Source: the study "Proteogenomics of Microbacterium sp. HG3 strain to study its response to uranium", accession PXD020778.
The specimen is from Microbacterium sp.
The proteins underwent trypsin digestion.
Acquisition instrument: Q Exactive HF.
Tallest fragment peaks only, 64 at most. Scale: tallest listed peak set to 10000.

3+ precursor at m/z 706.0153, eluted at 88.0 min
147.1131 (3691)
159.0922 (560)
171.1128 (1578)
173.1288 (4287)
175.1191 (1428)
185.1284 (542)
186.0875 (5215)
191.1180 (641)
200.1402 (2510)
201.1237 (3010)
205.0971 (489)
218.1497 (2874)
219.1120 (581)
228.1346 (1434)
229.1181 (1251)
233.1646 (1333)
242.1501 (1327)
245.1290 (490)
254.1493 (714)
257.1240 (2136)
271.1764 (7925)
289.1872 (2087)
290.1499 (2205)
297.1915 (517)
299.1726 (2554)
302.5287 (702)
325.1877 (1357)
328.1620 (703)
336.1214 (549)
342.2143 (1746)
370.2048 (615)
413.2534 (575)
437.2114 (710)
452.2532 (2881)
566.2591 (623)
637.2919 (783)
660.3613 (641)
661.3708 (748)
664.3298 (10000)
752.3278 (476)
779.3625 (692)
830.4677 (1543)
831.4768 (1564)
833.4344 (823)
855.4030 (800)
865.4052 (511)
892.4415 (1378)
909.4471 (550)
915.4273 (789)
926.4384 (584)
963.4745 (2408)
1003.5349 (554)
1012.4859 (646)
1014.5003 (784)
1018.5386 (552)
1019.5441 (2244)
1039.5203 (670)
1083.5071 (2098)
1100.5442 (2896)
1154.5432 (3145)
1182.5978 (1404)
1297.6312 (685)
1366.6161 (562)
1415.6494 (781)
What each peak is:
* 147.11 = y1
* 218.15 = y2
* 289.19 = y3
* 452.25 = y4
* 664.33 = y6
* 779.36 = y7
* 892.44 = y8
* 963.47 = y9
* 1100.54 = y10
* 1415.65 = y13
* 909.45 = y17++
* 186.09 = b3
* 299.17 = b4
* 370.20 = b5
* 200.14 = y2-H2O
* 201.12 = y2-NH3
* 271.18 = y3-H2O
* 1083.51 = y10-NH3
* 865.41 = y16-NH3++
* 1014.50 = y20-NH3++
* 342.21 = a5
* 171.11 = internal GI
* 185.13 = internal IA
* 191.12 = internal AF-CO
* 219.11 = internal AF
* 228.13 = internal GGI
* 229.12 = internal ID
* 242.15 = internal GIA
* 290.15 = internal AAF
* 437.21 = internal HALD
Peptide: AGGIAAFIDAEHALDPDYAAK (prob. 99%)
PTMs: none
Chemical formula: C95H142N24O31
Matched intensity: 65%
Measured neutral mass: 2115.024 Da
Stretches of unproven order: A1-G3, A6-I8, D9-E11, P16-D17